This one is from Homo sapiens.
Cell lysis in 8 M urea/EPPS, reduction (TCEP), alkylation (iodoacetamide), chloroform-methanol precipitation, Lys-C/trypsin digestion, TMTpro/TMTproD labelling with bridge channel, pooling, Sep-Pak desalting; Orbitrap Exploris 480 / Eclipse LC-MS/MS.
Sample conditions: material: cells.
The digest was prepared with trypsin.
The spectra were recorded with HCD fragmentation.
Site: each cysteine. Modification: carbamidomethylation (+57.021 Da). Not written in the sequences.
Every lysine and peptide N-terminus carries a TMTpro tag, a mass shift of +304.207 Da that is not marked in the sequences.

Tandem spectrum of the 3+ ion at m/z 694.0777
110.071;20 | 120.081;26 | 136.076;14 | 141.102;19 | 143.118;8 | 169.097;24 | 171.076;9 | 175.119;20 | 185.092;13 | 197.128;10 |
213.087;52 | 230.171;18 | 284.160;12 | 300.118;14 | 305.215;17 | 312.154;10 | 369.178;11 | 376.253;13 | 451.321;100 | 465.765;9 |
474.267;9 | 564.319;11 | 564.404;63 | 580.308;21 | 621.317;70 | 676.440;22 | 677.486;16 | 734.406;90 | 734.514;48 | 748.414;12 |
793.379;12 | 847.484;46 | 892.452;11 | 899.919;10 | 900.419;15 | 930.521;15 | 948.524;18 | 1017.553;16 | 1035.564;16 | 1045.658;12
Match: NSDLLTSPDVGLLK (prob. 99%)
Modified residues: only the fixed ones | Theoretical neutral mass: 2079.2073 Da | From protein: Transcription factor Jun (JUN, P05412) | Protein's organism: Homo sapiens | Observed mass: 2079.211 Da | Order not fixed by the main ion series: N1-D3, P8-V10
Annotation:
ion	m/z
y(1)	451.321
b(4)	734.406
b(3)	621.317
y(2)	564.404
internal PD	213.087
y(4)	734.514
b(5)	847.484
b(6)	948.524
cleaved tag	305.215
y(3)	677.486
b(7)	1035.564
b(7)-H2O	1017.553
b(6)-H2O	930.521
internal SPD	300.118
internal SP	185.092
y(7)	1045.658
internal PDVG	369.178
internal PDV	312.154